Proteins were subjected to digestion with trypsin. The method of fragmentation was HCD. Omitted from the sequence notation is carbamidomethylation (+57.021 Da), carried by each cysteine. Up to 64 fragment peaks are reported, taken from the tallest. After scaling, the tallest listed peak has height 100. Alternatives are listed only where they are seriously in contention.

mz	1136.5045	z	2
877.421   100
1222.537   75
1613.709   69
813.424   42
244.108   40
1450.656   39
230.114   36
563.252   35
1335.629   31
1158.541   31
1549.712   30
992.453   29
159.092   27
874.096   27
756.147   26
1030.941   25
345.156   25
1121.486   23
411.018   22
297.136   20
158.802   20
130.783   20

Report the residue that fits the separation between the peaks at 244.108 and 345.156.
Observed 101.048, residue mass 101.048, matched to threonine (T).

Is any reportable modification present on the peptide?
Yes. Modification list: oxidation on M18.

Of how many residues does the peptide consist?
A total of 19 residues.

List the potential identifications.
GWTQWYDLTEDGTRPQAM(+15.99)T - 99%

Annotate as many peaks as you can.
563.252 y5; 877.421 y8; 992.453 y9; 1121.486 y10; 1222.537 y11; 1335.629 y12; 1450.656 y13; 1613.709 y14; 244.108 b2; 345.156 b3; 813.424 y8-CH4SO; 1158.541 y11-CH4SO; 1549.712 y14-CH4SO; 230.114 internal TQ; 159.092 immonium W

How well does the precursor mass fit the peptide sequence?
Expected m/z 1136.5024; deviation +1.8 ppm.

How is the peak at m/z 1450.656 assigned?
The peak at m/z 1450.656 is assigned to y13, which represents the last 13 residues (DLTEDGTRPQAMT), charge 1+.

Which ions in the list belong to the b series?
b2 and b3.

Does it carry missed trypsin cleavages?
None present.